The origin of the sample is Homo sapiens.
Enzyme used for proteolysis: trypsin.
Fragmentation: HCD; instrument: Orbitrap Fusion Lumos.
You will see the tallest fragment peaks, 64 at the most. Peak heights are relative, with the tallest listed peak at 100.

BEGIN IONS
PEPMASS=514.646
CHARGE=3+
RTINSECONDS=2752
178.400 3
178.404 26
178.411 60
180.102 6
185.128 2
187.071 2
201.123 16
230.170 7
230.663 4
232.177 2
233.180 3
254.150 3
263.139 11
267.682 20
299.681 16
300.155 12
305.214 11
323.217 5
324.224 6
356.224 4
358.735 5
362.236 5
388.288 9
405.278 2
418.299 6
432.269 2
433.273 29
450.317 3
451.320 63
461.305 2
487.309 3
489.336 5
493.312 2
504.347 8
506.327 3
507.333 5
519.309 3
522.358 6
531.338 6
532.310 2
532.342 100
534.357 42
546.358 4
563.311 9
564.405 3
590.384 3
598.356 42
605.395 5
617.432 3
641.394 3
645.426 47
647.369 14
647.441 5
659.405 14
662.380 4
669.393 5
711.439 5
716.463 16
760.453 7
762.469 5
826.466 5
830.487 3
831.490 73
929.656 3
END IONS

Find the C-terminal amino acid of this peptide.
It is lysine (K).

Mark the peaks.
185.128,int LA
187.071,int AD
267.682,y2-CH4SO(2+)
299.681,y2(2+)
300.155,int LAD
305.214,cleaved tag
324.224,y3-CH4SO(2+)
356.224,y3(2+)
362.236,b1
405.278,a2
433.273,b2
451.320,y1
493.312,p-CH4SO(3+)
504.347,a3
532.342,b3
534.357,y2-CH4SO
598.356,y2
617.432,a4
645.426,b4
647.441,y3-CH4SO
711.439,y3
716.463,b5
762.469,y4-CH4SO
826.466,y4
831.490,b6

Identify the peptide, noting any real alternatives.
(+304.21)-GAVLADIM(+15.99)K(+304.21)
Match probability: 0.99
Lower-ranked matches: none found

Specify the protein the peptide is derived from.
Actin-related protein 2 (ACTR2, P61160), residues 358 to 366.